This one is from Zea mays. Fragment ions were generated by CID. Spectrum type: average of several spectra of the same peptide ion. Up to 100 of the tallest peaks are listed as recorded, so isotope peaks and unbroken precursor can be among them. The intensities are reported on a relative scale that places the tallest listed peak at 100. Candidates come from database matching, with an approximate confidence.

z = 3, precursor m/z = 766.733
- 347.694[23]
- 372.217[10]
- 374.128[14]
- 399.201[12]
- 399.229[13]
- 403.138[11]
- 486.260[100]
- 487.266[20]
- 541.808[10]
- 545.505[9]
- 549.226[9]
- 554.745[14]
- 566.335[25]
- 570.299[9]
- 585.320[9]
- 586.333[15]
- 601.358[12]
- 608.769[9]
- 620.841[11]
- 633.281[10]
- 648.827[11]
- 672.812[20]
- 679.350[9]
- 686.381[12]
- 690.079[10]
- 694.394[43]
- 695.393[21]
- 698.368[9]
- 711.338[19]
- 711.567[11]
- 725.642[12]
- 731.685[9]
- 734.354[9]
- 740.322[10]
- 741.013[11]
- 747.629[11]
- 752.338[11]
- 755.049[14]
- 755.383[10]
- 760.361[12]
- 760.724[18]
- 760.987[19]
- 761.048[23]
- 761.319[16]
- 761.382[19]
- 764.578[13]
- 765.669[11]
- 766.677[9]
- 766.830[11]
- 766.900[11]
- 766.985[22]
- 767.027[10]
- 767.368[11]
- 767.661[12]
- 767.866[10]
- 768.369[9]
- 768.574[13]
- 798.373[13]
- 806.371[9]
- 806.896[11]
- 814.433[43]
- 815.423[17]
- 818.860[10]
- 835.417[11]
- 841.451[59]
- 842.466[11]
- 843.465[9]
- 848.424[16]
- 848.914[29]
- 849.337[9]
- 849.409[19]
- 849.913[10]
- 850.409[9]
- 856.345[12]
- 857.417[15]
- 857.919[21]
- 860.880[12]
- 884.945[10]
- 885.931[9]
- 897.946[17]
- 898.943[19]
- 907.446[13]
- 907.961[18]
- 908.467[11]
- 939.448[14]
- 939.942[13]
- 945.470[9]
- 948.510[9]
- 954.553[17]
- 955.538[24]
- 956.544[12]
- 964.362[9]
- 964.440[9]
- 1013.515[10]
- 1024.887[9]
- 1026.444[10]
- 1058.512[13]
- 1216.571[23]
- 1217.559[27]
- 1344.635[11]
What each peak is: 486.260 -> y4; 585.320 -> y5; 686.381 -> y6; 814.433 -> y7; 1058.512 -> y9; 1216.571 -> y11; 608.769 -> y11 2+; 1344.635 -> y12; 672.812 -> y12 2+; 566.335 -> b6; 694.394 -> b7; 347.694 -> b7 2+; 841.451 -> b8; 954.553 -> b9; 541.808 -> b10 2+; 570.299 -> b11 2+; 620.841 -> b12 2+; 806.896 -> b15 2+; 857.417 -> b16 2+; 399.201 -> y7-NH3 2+; 857.919 -> y15-H2O 2+; 734.354 -> b14-NH3 2+; 798.373 -> b15-NH3 2+; 848.424 -> b16-H2O 2+; 848.914 -> b16-NH3 2+; 897.946 -> b17-H2O 2+; 760.724 -> precursor-H2O 3+; 761.048 -> precursor-NH3 3+; 403.138 -> int GTDE; 487.266 -> y4 13C; 695.393 -> b7 13C; 761.382 -> precursor-NH3 3+ 13C; 815.423 -> y7 13C; 842.466 -> b8 13C; 843.465 -> b8 13C2; 849.409 -> b16-NH3 2+ 13C; 849.913 -> b16-NH3 2+ 13C2; 850.409 -> b16-NH3 2+ 13C3; 1217.559 -> y11 13C
Peptide: AGRPAIQFIQGTDEQTVPDVR [99%]
Chemical formula: C99H160N30O33
Monoisotopic mass: 2297.1764 Da
Intensity explained: 52%
Order not fixed by the main ion series: A1-I6, D13-E14, P18-R21